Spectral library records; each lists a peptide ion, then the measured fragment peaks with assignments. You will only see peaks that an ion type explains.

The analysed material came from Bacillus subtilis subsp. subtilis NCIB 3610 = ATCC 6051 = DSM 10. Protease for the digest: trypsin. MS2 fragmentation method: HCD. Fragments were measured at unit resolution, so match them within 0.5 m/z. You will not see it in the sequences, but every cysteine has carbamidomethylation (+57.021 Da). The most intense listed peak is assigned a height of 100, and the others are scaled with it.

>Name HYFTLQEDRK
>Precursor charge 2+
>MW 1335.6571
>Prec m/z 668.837
|mz|relative abundance|Ion|
|:---|:---|:---|
|273.14|100|a2|
|301.18|98|b2|
|303.22|28|y2|
|418.20|14|y3|
|430.13|29|b3-18|
|448.16|7|b3|
|531.08|7|b4-18|
|547.27|9|y4|
|595.88|9|b9^2|
|600.42|8|y9^2|
|675.21|10|y5|
|788.34|14|y6|
|889.36|26|y7|
|1036.52|94|y8|
|1037.62|34|y8+i|
|1199.62|46|y9|
Chance of being right: 0.99

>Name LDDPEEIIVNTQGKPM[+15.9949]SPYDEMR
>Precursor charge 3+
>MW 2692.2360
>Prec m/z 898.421
|mz|relative abundance|Ion|
|:---|:---|:---|
|229.08|38|b2|
|306.14|40|y2|
|326.13|20|b3-18|
|344.14|51|b3|
|435.18|56|y3|
|441.17|32|b4|
|571.25|29|y9^2|
|699.16|35|b6|
|810.21|36|y6|
|812.21|27|b7|
|835.25|28|y14^2|
|885.23|59|y15^2|
|941.92|83|y16^2|
|998.05|21|y17^2|
|1062.79|22|y18^2|
|1141.44|100|y9|
|1142.38|63|y9+i|
Chance of being right: 0.99

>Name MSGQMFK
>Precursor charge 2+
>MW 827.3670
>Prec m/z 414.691
|mz|relative abundance|Ion|
|:---|:---|:---|
|219.06|8|b2|
|294.19|29|y2|
|386.15|3|b4-18|
|404.14|12|b4|
|405.12|2|b4+i|
|425.17|20|y3|
|426.09|3|y3+i|
|535.10|3|b5|
|553.18|4|y4|
|610.21|39|y5|
|611.29|6|y5+i|
|697.31|100|y6|
|698.26|20|y6+i|
Chance of being right: 0.99

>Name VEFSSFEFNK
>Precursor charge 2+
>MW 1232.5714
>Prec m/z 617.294
|mz|relative abundance|Ion|
|:---|:---|:---|
|201.14|100|a2|
|229.20|89|b2|
|244.11|19|y2-17|
|261.13|32|y2|
|408.18|35|y3|
|537.22|19|y4|
|771.23|27|y6|
|858.28|43|y7|
|1005.41|93|y8|
|1006.43|36|y8+i|
Chance of being right: 0.99